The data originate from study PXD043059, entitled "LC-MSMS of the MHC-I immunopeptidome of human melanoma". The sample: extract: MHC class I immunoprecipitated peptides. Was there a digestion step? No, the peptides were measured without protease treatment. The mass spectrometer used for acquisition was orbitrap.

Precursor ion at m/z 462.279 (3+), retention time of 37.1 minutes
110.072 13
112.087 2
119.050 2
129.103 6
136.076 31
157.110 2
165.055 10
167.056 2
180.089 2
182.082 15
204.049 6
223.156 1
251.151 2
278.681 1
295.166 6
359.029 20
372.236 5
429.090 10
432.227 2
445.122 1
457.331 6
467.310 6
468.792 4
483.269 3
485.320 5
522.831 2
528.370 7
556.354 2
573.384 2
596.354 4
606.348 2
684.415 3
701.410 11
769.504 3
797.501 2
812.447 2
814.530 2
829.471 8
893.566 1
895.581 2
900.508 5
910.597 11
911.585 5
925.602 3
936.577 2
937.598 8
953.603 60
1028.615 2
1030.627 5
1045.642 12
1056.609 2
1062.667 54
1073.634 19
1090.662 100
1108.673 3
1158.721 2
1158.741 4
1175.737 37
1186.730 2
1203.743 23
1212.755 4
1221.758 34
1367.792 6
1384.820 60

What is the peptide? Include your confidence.
RSKLAQIRHIY
Estimated probability: 99%
Lower-ranked matches: none found

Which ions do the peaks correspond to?
y1 182.082, y2 295.166, y3 432.227, y5 701.410, y6 829.471, y7 900.508, b3 372.236, b4 485.320, b5 556.354, b5++ 278.681, b6 684.415, b7 797.501, b8 953.603, b9 1090.662, b10 1203.743, y6-NH3 812.447, y10-NH3++ 606.348, b4-H2O 467.310, b8-NH3 936.577, b8-NH3++ 468.792, b9-NH3 1073.634, b10-NH3 1186.730, a7 769.504, a8 925.602, a9 1062.667, p 1384.820, internal-HI-CO 223.156, internal-HI 251.151, imm. H 110.072, imm. R-NH3 112.087, imm. Y 136.076